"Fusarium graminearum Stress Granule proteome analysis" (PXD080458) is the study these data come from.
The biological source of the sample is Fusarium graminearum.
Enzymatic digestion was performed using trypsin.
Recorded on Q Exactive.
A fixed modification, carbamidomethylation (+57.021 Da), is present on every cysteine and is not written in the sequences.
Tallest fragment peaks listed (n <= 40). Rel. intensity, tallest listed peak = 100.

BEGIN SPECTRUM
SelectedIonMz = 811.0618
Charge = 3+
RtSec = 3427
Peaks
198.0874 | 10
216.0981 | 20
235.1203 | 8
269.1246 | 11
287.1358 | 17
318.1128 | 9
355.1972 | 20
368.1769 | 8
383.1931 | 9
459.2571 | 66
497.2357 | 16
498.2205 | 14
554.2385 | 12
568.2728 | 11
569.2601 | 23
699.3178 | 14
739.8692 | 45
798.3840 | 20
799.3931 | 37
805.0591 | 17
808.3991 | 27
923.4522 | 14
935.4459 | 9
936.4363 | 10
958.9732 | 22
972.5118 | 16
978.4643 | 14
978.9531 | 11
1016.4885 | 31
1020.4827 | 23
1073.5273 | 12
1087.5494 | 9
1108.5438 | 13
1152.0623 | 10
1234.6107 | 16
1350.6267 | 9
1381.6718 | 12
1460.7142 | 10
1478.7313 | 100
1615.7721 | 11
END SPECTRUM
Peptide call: QSAIDAMVHPFFDELRDPNTK (prob. 0.99)
Modified residues: none
Elemental formula: C107H163N29O34S
Monoisotopic mass: 2430.1638 Da
Explained intensity: 84%
Backbone bonds with an ion: 13 of 20
Order taken from the database: M7-V8, E14-D17, P18-K21
Peak labels: 459.2571 (y4), 972.5118 (y8), 1087.5494 (y9), 1234.6107 (y10), 1381.6718 (y11), 1478.7313 (y12), 739.8692 (y12^2), 808.3991 (y13^2), 923.4522 (y15^2), 958.9732 (y16^2), 1016.4885 (y17^2), 1108.5438 (y19^2), 1152.0623 (y20^2), 216.0981 (b2), 287.1358 (b3), 1460.7142 (y12-H2O), 799.3931 (y13-H2O^2), 198.0874 (b2-H2O), 269.1246 (b3-H2O), 383.1931 (b4-NH3), 497.2357 (b5-H2O), 498.2205 (b5-NH3), 568.2728 (b6-H2O), 569.2601 (b6-NH3), 699.3178 (b7-H2O), 798.3840 (b8-H2O), 935.4459 (b9-H2O), 805.0591 (precursor-H2O^3), 235.1203 (HP internal), 318.1128 (DAM internal), 368.1769 (MVH internal)